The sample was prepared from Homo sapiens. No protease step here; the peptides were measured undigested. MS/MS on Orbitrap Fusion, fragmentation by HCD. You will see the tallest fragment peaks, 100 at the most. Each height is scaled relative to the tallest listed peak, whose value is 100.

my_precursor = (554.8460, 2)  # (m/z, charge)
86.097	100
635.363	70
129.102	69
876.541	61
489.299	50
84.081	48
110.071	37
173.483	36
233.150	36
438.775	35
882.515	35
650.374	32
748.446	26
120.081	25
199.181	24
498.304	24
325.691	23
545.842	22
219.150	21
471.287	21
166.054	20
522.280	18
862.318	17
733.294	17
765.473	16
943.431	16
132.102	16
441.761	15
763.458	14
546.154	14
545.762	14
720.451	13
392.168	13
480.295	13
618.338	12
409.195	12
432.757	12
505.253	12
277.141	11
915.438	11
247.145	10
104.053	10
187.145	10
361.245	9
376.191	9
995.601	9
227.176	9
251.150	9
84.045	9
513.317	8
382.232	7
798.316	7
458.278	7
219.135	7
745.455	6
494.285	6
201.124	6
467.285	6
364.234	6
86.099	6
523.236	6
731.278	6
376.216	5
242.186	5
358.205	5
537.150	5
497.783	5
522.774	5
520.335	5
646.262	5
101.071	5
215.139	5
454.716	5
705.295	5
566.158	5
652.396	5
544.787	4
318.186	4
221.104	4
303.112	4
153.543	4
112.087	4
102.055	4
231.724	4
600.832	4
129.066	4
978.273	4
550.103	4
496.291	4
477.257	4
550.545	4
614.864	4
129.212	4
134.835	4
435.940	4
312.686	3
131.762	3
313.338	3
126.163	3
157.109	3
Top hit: ILHRDIKTL
Conf.: very strong
Alternative assignments: none found
Formula: C50H89N15O13; Calculated monoisotopic mass: 1107.6764 Da; Matched intensity: 54%; Bond coverage: 8 of 8; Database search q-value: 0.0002; From protein: Serine/threonine-protein kinase Nek9 (NEK9, Q8TD19); Protein positions: 172-180; Species: Homo sapiens; Neutral mass: 1107.677 Da
What each peak is: immonium K-NH3 84.08; immonium L/I 86.10; immonium H 110.07; immonium R-NH3 112.09; y1 132.10; a2 199.18; y2-H2O 215.14; b2 227.18; y2 233.15; int(IK) 242.19; int(LH) 251.15; b5^2+ 318.19; y3 361.25; b3 364.23; int(HRD) 409.20; y7-H2O^2+ 432.76; b7^2+ 438.78; y7^2+ 441.76; b8-H2O^2+ 480.30; b8^2+ 489.30; y8^2+ 498.30; int(RDIK) 513.32; b4 520.34; int(LHRD) 522.28; precursor-H2O^2+ 545.84; b5-NH3 618.34; b5 635.36; a6 720.45; y6 745.46; b6 748.45; b7 876.54; y7 882.52; y8 995.60